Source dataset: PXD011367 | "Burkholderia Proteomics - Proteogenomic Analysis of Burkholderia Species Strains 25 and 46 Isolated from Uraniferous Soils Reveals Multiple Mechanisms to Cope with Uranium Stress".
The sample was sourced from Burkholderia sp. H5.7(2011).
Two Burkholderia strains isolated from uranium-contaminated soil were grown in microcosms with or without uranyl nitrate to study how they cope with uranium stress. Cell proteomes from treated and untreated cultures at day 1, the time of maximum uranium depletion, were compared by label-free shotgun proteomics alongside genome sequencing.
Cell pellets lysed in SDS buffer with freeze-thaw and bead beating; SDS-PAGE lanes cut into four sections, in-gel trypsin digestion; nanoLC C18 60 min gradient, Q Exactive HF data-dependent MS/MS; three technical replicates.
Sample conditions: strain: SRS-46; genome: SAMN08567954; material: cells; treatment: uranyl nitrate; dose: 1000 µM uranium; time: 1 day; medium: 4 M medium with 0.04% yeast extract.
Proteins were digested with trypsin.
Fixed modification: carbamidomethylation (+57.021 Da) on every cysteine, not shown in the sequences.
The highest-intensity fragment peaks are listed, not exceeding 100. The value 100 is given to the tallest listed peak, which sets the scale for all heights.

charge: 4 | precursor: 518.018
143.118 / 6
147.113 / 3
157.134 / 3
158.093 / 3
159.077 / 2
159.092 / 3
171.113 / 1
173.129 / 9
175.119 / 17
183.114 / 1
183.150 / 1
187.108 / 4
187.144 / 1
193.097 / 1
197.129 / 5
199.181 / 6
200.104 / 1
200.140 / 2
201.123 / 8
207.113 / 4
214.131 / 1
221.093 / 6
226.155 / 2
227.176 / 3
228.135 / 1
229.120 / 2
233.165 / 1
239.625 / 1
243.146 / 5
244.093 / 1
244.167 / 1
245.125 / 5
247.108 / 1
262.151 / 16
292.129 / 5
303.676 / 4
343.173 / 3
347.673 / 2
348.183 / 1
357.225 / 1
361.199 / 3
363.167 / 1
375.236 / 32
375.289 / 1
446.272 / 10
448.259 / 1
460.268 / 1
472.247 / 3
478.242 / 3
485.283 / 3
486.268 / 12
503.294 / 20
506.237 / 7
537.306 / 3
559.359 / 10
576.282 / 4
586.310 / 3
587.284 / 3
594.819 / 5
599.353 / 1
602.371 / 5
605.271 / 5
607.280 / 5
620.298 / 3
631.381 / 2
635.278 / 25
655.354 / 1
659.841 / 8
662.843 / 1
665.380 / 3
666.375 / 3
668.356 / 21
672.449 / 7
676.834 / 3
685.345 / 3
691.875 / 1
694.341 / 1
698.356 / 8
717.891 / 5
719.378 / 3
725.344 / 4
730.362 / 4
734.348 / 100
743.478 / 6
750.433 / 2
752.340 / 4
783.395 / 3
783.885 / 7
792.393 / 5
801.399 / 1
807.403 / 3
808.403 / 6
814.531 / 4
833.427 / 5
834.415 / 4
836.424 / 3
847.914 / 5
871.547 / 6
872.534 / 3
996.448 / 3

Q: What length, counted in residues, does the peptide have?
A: Its length is 17 residues.

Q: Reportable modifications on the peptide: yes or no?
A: None to report.

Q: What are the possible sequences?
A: GREYEVFDRSLDVQISR (confident, 99%)

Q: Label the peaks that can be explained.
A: 158.093: y1-NH3, 173.129: int. SL-CO, 175.119: y1, 183.114: int. SL-H2O, 200.140: int. VQ-CO, 201.123: int. SL, 214.131: b2, 228.135: int. VQ, 229.120: int. EV, 243.146: y4-H2O 2+, 245.125: y2-NH3, 262.151: y2, 343.173: b3, 357.225: y3-H2O, 375.236: y3, 478.242: a4, 485.283: y4-H2O, 486.268: y4-NH3, 503.294: y4, 506.237: b4, 537.306: y9 2+, 586.310: y10-NH3 2+, 594.819: y10 2+, 607.280: a5, 620.298: b10 2+, 635.278: b5, 659.841: y11-NH3 2+, 668.356: y11 2+, 676.834: b11 2+, 717.891: y12 2+, 725.344: b12-H2O 2+, 734.348: b6, 783.885: b13 2+, 847.914: b14 2+, 996.448: b8

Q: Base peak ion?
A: At m/z 734.348: b6, corresponding to the first 6 residues (GREYEV), charge 1+.